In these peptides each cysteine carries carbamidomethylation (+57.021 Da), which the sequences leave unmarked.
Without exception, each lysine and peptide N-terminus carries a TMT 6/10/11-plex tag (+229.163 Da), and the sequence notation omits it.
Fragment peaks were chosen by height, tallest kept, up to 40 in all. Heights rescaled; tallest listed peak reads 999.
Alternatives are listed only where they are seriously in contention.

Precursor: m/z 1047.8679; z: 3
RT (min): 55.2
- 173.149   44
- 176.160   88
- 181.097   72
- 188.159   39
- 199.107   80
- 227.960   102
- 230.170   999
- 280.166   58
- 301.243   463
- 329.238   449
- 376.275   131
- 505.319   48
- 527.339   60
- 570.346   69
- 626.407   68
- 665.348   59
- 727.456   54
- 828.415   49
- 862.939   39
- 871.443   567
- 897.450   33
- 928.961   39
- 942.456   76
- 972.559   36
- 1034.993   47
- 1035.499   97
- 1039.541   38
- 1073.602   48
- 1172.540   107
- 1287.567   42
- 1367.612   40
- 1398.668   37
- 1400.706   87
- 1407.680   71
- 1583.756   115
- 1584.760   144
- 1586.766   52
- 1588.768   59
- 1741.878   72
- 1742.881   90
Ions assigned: 376.275 -> y1 +K | 505.319 -> y2 +E | 665.348 -> y3 +C | 828.415 -> y4 +Y | 942.456 -> y5 +N | 1172.540 -> y7 +TE | 1287.567 -> y8 +D | 1741.878 -> y10 +PK | 871.443 -> y10^2 | 928.961 -> y11^2 +D | 1034.993 -> y13^2 +PD | 329.238 -> b1 +V | 527.339 -> b3 +PT | 626.407 -> b4 +V | 727.456 -> b5 +T | 972.559 -> b8 +SSA | 1073.602 -> b9 +T | 1400.706 -> b12 +PDD | 862.939 -> y10-NH3^2 | 1398.668 -> y21-NH3^2 | 301.243 -> a1 | 181.097 -> internal PT-H2O | 199.107 -> internal PT | 570.346 -> internal DPK | 897.450 -> internal PDDPKD | 230.170 -> whole tag | 1035.499 -> y13^2 isotope | 1742.881 -> y10 isotope
Peptide: VPTVTSSATPDDPKDTENYCEK
Conf.: 0.99
Not ruled out: none close
Modifications: only the fixed ones | Chemical formula: C126[13C]12H220N29[15N]3O48S | Theoretical neutral mass: 3140.5792 Da | Precursor mass error: +0.8 ppm | Matched intensity: 83% | Backbone bonds with an ion: 15 of 21 | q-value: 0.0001

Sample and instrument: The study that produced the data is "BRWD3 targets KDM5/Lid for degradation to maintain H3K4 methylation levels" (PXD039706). Material from Drosophila melanogaster was analysed. Sample details: material: embryos; time: 18-24 h after egg laying; extract: anti-HA immunoprecipitation; mixed conditions: BRWD3-HA IP and Oregon-R control IP, 3 replicates each. Digestion: trypsin. Acquisition details: instrument Orbitrap Fusion, fragmentation HCD.